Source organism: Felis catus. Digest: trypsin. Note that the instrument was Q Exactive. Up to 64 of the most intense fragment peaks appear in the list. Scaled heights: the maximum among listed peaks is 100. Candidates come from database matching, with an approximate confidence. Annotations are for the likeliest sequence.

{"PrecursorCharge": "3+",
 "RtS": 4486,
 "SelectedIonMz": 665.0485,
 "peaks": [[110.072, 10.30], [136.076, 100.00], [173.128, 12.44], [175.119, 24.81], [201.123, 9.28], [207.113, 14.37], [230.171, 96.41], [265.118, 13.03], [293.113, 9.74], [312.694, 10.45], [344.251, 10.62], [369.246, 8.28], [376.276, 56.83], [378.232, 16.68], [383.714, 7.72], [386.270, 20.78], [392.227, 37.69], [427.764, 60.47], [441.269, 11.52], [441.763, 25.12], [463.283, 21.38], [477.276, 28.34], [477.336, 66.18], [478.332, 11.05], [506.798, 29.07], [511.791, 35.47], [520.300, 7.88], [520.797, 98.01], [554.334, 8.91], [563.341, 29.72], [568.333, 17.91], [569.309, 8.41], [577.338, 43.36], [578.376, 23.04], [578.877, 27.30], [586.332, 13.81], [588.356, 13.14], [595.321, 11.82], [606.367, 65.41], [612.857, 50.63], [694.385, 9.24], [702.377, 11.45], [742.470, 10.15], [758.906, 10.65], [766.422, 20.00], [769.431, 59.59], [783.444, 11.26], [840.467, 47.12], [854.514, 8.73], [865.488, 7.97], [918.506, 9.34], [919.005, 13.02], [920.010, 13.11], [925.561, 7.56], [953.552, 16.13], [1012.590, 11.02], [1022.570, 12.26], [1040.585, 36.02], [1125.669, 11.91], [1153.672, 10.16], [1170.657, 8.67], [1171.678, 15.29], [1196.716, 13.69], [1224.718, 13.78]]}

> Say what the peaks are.
136.076 -> imm(Y) | 173.128 -> internal SL-CO | 201.123 -> internal SL | 230.171 -> whole tag | 265.118 -> internal YE-CO | 293.113 -> internal YE | 376.276 -> y1 | 383.714 -> b4-NH3^2 | 386.270 -> b1 | 392.227 -> b4^2 | 441.763 -> b5^2 | 477.276 -> b6^2 | 511.791 -> b7-H2O^2 | 520.797 -> b7^2 | 568.333 -> b8-H2O^2 | 577.338 -> b8^2 | 588.356 -> y3-H2O | 606.367 -> y3 | 612.857 -> b9^2 | 694.385 -> b10^2 | 758.906 -> b11^2 | 766.422 -> b4-NH3 | 769.431 -> y4 | 783.444 -> b4 | 840.467 -> y5 | 865.488 -> b5-NH3 | 925.561 -> a6 | 953.552 -> b6 | 1012.590 -> a7 | 1022.570 -> b7-H2O | 1040.585 -> b7 | 1125.669 -> a8 | 1153.672 -> b8

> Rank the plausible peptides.
[TMT6plex]-RPWNVASLAYETK[TMT6plex] [very strong, 99%]

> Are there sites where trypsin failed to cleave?
Missed sites: 0.

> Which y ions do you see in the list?
y1, y3, y4 and y5.

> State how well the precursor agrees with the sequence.
The deviation from the calculated m/z of 665.0472 is +1.9 ppm.